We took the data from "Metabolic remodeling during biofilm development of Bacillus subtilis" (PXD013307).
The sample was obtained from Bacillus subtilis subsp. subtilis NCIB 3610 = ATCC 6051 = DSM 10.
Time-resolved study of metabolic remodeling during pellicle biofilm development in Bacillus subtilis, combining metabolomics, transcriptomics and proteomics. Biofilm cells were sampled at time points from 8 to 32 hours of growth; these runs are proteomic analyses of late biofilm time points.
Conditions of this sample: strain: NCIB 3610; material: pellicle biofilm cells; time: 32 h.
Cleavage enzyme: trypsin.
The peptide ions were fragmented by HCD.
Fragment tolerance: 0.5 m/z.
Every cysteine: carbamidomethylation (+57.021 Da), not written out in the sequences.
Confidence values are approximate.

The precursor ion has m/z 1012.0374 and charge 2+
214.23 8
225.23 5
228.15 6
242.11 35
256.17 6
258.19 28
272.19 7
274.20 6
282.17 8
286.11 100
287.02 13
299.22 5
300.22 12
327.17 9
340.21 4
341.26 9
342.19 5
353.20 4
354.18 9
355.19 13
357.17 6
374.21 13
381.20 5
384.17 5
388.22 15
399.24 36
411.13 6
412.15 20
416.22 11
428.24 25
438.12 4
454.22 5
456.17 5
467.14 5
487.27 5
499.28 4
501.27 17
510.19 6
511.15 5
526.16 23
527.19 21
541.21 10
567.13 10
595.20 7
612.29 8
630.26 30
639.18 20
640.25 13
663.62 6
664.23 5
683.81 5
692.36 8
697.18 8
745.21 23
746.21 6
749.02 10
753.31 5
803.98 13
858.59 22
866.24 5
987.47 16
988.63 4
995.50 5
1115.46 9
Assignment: VWLQLGPNQEIDELNVR [confident, 99%]
PTMs: none | Monoisotopic mass: 2022.0534 Da | Matched intensity: 47% | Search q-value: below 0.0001 | Source protein: Uncharacterized lipoprotein YdeJ (ydeJ, P96667) | Position in protein: 104-120 | Residues the ladder does not order: V1-W2, G6-N8, V16-R17
Ions assigned: {"256.17": "y2-H2O", "258.19": "a2", "274.20": "y2", "286.11": "b2", "381.20": "b3-H2O", "388.22": "y3", "399.24": "b3", "499.28": "a4", "501.27": "y4", "510.19": "b4-NH3", "630.26": "y5", "692.36": "y12²⁺", "745.21": "y6", "746.21": "y6 M+1", "749.02": "y13²⁺", "803.98": "y14-H2O²⁺", "858.59": "y7", "987.47": "y8", "988.63": "y8 M+1", "1115.46": "y9"}